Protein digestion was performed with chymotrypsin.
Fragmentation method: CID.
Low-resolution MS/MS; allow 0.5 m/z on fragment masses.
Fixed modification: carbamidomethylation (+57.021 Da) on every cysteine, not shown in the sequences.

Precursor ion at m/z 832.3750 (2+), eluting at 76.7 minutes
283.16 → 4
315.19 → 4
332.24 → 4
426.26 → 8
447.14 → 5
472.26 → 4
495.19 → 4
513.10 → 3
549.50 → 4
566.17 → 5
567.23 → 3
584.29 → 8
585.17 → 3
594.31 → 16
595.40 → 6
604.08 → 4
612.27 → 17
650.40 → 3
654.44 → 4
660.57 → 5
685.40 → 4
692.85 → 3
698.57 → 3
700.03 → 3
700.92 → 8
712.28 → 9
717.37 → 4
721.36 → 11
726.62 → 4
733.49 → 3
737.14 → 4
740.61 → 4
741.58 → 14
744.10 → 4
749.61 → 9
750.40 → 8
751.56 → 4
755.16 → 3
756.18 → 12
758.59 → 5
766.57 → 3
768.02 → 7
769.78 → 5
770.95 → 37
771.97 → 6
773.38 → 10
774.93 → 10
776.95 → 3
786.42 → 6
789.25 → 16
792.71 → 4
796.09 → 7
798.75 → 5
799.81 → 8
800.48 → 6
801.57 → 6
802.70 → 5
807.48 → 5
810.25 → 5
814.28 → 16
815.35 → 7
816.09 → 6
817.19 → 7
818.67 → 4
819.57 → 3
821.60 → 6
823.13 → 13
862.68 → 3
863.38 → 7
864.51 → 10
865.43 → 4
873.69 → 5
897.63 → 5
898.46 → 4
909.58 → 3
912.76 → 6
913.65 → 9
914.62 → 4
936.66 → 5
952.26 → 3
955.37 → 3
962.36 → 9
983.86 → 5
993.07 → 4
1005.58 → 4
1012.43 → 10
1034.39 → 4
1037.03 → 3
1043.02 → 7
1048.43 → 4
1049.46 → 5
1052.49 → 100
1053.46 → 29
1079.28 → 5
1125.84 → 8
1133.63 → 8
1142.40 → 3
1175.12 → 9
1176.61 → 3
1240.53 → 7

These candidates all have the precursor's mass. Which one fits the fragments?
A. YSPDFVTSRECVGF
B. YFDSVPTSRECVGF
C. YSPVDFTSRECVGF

Answer B: YFDSVPTSRECVGF. Matched b and y ions by option: 7 for A, 10 for B and 8 for C.

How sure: 99%
Marked peaks: a2 283.16 | b3 426.26 | b4-H2O 495.19 | b4 513.10 | a5 584.29 | b5-H2O 594.31 | b5-H2O iso1 595.40 | b5 612.27 | b12 2+ 721.36 | b7 810.25 | p-H2O 2+ 823.13 | y8 955.37 | y9 1052.49 | y10-H2O 1133.63